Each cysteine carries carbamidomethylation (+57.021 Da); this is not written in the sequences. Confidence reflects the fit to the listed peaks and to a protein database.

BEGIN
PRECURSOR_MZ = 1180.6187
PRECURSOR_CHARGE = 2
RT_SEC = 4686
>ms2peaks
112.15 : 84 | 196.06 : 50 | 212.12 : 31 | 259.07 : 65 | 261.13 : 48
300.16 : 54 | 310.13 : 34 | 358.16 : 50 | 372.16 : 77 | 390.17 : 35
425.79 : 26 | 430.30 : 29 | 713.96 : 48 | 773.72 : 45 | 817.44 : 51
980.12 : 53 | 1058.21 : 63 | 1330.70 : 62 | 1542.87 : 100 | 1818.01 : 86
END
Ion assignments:
ion	m/z
b2-18	259.07
internal-DIA	300.16
internal-LED	358.16
b3-18	372.16
b3	390.17
y4	430.30
y13	1330.70
y15	1542.87
Potential peptides:
* EM[Oxidation]LEDIAVLTGGQVISEELGLK (confidence 0.60)
Observed mass: 2359.223 Da

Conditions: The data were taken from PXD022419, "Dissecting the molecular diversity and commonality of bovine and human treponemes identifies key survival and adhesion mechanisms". Recorded for this sample: organism: Treponema pedis; material: cell pellet. Digestion protease: trypsin. The measurements were made on Q Exactive.